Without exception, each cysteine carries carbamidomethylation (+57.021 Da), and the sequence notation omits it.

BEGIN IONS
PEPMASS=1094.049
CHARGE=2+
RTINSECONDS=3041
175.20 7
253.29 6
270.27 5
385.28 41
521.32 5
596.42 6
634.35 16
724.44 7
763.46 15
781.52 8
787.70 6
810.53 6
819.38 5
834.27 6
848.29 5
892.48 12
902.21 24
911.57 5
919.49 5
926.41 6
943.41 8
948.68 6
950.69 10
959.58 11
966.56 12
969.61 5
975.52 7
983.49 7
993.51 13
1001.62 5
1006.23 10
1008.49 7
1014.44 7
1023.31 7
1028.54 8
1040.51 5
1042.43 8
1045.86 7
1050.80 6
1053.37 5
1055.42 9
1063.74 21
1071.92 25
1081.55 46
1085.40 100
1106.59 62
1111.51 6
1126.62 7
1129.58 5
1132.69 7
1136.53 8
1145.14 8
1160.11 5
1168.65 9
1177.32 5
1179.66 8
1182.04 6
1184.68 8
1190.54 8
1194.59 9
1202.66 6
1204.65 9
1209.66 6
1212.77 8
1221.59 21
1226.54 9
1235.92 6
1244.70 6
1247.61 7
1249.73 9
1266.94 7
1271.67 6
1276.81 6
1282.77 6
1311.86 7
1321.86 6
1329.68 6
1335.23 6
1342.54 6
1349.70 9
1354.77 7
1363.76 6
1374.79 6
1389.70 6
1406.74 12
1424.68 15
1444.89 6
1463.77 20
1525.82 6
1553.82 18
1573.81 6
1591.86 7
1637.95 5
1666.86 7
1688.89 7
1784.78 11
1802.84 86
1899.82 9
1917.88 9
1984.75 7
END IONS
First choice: IRDPNQGGKDITEEIMSGAR [firm]
Mods: none; Molecular formula: C89H151N29O33S; Explained intensity: 60%; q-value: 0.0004; Residues the ladder does not order: I1-R2, P4-N5, M16-A19
Assignments: 175.20 (y1); 253.29 (b2-NH3); 270.27 (b2); 385.28 (b3); 521.32 (y5); 596.42 (b5); 634.35 (y6); 724.44 (b6); 763.46 (y7 or b7-H2O); 781.52 (b7); 810.53 (a8); 892.48 (y8); 902.21 (y17^2+); 948.68 (b9-H2O); 950.69 (y18-H2O^2+); 959.58 (y18^2+); 966.56 (b9); 975.52 (y9-H2O); 993.51 (y9); 1028.54 (y19-H2O^2+); 1081.55 (b10); 1085.40 (precursor-H2O^2+); 1106.59 (y10); 1194.59 (b11); 1204.65 (y11-NH3); 1221.59 (y11); 1349.70 (y12); 1389.70 (y13-NH3); 1406.74 (y13); 1424.68 (b13); 1463.77 (y14); 1525.82 (a14); 1553.82 (b14); 1573.81 (y15-H2O); 1591.86 (y15); 1666.86 (b15); 1688.89 (y16-NH3); 1802.84 (y17); 1917.88 (y18)

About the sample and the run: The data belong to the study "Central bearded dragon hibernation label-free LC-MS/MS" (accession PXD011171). organism=Pogona vitticeps. Digest: trypsin. The instrument in this experiment was Orbitrap Fusion Lumos. Fragment tolerance: 0.5 m/z.